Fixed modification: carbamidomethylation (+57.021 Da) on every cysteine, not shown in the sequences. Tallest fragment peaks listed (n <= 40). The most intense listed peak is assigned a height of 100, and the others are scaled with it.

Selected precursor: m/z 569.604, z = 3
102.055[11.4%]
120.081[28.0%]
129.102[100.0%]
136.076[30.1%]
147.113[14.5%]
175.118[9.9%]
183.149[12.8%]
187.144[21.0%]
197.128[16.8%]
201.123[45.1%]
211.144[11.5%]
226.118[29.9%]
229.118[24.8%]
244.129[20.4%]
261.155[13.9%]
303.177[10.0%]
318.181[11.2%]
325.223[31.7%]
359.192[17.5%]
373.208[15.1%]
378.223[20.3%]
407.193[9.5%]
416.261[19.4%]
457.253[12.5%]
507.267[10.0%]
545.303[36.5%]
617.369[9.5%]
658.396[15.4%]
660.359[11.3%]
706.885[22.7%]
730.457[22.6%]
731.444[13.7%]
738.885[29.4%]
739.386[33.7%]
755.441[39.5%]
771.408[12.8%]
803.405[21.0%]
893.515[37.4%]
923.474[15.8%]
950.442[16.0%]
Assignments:
y_1 147.113
y_3 359.192
y_6 660.359
b_4 507.267
y_1-H2O 129.102
y_2-H2O 244.129
imm(F) 120.081
imm(Y) 136.076
Shortlist:
1) HLQQYDDFTSLPDK (90%)
Chemical formula: C76H111N19O26
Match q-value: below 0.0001
Another precursor seems to contribute: VEGM(ox)RPYTPLELAGR [z=3] - y_1 175.118, b_2 229.118, y_3 303.177, y_4 416.261, y_5 545.303, y_7 755.441, b_8 950.442

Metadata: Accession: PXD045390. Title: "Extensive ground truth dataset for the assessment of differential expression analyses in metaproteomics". Digestion: trypsin. These are HCD spectra acquired on Orbitrap Exploris 480.